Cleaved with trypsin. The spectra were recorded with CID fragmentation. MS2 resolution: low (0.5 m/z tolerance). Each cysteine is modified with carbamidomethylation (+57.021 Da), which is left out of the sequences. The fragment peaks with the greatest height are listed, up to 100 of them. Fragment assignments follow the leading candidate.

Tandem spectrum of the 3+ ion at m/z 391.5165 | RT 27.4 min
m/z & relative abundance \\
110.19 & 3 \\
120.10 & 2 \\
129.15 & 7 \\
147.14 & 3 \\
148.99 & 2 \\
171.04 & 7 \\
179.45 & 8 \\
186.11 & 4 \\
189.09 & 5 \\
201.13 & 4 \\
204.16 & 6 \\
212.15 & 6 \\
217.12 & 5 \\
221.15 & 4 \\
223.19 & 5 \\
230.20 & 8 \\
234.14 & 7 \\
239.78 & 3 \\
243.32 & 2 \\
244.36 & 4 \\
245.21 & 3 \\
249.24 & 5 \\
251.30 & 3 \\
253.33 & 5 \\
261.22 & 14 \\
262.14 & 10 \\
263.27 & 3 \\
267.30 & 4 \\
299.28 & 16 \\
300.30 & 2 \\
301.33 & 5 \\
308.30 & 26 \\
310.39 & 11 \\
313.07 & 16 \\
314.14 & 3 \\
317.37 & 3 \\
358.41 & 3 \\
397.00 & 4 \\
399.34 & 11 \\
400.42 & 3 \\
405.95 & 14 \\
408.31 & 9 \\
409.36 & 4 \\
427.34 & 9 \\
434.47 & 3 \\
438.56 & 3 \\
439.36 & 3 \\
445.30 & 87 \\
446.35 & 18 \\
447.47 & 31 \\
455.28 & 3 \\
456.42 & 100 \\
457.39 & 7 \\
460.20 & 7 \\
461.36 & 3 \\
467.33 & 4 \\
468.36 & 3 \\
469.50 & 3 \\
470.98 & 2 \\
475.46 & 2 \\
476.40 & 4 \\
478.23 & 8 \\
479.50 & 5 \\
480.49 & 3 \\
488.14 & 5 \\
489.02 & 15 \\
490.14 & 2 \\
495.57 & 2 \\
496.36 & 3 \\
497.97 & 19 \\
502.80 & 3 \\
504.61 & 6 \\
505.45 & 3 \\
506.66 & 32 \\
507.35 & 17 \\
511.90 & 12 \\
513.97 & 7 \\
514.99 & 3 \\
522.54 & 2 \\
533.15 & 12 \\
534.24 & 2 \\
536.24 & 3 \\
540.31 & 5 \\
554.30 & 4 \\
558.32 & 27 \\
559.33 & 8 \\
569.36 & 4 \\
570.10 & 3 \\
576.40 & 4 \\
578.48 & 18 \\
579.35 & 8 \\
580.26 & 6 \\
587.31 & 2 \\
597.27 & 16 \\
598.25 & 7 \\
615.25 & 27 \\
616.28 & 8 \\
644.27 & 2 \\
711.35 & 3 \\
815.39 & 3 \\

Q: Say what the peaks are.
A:
- 147.14: y1 +K
- 204.16: y2 +G
- 261.22: y3 +G
- 445.30: y5 +SP
- 558.32: y6 +I
- 405.95: y8++ +DH
- 456.42: y9++ +T
- 506.66: y10++ +T
- 478.23: b4
- 615.25: b5 +H
- 308.30: b5++
- 815.39: b7 +IS
- 408.31: b7++
- 447.47: y9-H2O++
- 497.97: y10-H2O++
- 460.20: b4-H2O
- 597.27: b5-H2O
- 299.28: b5-H2O++
- 399.34: b7-H2O++
- 234.14: a2
- 110.19: imm H
- 446.35: y5 isotope
- 559.33: y6 isotope
- 598.25: b5-H2O isotope
- 616.28: b5 isotope

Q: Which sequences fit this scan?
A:
- CTTDHISPGGK, confident